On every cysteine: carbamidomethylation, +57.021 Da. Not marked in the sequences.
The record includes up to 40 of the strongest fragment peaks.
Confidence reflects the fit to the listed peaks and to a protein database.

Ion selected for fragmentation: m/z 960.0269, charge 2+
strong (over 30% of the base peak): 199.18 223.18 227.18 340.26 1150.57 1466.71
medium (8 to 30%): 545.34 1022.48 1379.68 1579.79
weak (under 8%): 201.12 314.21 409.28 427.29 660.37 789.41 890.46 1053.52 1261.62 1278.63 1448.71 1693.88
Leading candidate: LLIISTQPYTEDEIRK, probability 0.99
PTMs: none | Formula: C86H143N21O28 | Monoisotopic mass: 1918.0411 Da | Bonds covered: 11 of 15 | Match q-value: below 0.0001 | Protein's organism: Cajanus cajan | Neutral mass: 1918.039 Da
Interpreted peaks: 1150.57 (y9); 227.18 (b2); 1466.71 (y12); 199.18 (a2); 340.26 (b3); 1579.79 (y13); 1379.68 (y11); 545.34 (y4); 1278.63 (y10); 427.29 (internal-LIIS); 789.41 (y6); 201.12 (internal-IS); 1448.71 (y12-18); 1261.62 (y10-17); 314.21 (internal-IIS); 890.46 (y7); 1053.52 (y8); 660.37 (y5)

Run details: Taxon: Cajanus cajan. Sample details: material: leaf. Enzyme used for proteolysis: trypsin. For these measurements the instrument was Q Exactive HF.